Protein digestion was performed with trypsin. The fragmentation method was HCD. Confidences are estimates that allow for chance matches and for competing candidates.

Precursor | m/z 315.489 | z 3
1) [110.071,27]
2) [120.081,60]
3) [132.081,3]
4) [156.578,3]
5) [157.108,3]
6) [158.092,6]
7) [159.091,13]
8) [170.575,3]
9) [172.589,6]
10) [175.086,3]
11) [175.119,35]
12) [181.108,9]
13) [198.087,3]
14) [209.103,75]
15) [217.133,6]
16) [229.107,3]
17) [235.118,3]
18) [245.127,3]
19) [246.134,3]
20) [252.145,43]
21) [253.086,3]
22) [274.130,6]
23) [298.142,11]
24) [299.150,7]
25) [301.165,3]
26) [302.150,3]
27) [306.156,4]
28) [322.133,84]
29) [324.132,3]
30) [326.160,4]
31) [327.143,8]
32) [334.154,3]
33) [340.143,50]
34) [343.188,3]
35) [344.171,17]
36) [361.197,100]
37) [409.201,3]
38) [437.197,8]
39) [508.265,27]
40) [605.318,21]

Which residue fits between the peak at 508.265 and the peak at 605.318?
The gap equals 97.053 and corresponds to proline (P), which has a residue mass of 97.053.

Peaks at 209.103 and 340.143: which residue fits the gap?
That is a gap of 131.040, so it matches methionine (M) (residue mass 131.040).

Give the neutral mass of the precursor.
Evaluating 3 × (m/z − 1.00728) gives 943.445 Da.

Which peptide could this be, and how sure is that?
HAMPFWR (confidence 0.98)

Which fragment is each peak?
110.071  immonium H
120.081  immonium F
157.108  y1-H2O
158.092  y1-NH3
159.091  immonium W
170.575  b3^2+
172.589  y2-NH3^2+
175.119  y1
181.108  a2
209.103  b2
217.133  int PF-CO
245.127  int PF
322.133  b3-H2O
334.154  int FW
340.143  b3
343.188  y2-H2O
344.171  y2-NH3
361.197  y2
409.201  a4
437.197  b4
508.265  y3
605.318  y4

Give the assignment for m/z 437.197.
The annotation at m/z 437.197 is b4, which stands for the first 4 residues (HAMP), charge 1+.

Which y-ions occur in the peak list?
y1, y2, y3 and y4.